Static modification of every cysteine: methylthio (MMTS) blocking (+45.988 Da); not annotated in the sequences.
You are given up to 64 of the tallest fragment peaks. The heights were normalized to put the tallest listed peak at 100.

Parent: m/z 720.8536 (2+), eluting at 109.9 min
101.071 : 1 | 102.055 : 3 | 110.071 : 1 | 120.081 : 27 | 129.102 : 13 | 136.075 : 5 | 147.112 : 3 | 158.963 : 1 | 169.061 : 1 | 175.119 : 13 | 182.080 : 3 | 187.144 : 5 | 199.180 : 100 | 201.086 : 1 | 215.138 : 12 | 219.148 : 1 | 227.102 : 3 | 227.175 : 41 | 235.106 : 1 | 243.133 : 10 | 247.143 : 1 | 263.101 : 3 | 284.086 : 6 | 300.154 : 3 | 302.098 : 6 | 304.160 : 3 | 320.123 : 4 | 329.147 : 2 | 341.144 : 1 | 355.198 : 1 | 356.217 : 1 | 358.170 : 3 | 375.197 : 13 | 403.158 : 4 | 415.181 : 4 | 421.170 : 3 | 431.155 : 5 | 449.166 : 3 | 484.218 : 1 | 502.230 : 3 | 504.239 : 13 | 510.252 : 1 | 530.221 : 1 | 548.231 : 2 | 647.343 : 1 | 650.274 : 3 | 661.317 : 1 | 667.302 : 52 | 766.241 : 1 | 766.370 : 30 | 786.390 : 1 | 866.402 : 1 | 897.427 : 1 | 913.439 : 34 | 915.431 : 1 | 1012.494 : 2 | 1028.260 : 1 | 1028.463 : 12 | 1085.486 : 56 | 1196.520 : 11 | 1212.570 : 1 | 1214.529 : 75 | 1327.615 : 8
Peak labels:
| m/z | ion |
|---|---|
| 175.119 | y1 +R |
| 304.160 | y2 +E |
| 375.197 | y3 +A |
| 504.239 | y4 +E |
| 667.302 | y5 +Y |
| 766.370 | y6 +V |
| 913.439 | y7 +F |
| 1028.463 | y8 +D |
| 1085.486 | y9 +G |
| 1214.529 | y10 +E |
| 1327.615 | y11 +L |
| 227.175 | b2 +LL |
| 356.217 | b3 +E |
| 358.170 | y3-NH3 |
| 650.274 | y5-NH3 |
| 1196.520 | y10-H2O |
| 510.252 | b5-H2O |
| 199.180 | a2 |
| 201.086 | int(EA) |
| 215.138 | int(LE-CO) |
| 219.148 | int(FV-CO) |
| 235.106 | int(DF-CO) |
| 243.133 | int(LE) |
| 247.143 | int(FV) |
| 263.101 | int(DF) |
| 284.086 | int(EGD-H2O) |
| 300.154 | int(LEG) |
| 302.098 | int(EGD) |
| 320.123 | int(GDF) |
| 415.181 | int(LEGD) |
| 449.166 | int(EGDF) |
| 102.055 | imm(E) |
| 120.081 | imm(F) |
| 136.075 | imm(Y) |
Putative peptide: LLEGDFVYEAER
Confidence: 0.99
Mods: none; Precursor error: -0.4 ppm; Explained intensity: 89%; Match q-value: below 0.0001; Protein match: Golgi to ER traffic protein 4 (GET4, Q12125); Precursor neutral mass: 1439.693 Da; Residues the ladder does not order: none

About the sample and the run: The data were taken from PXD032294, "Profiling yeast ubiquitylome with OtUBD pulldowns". The biological material was derived from Saccharomyces cerevisiae. The sample: material: whole cell lysate, affinity pulldown eluate; medium: YPD; time: mid-exponential phase. Protein digestion was performed with trypsin. MS used: Q Exactive.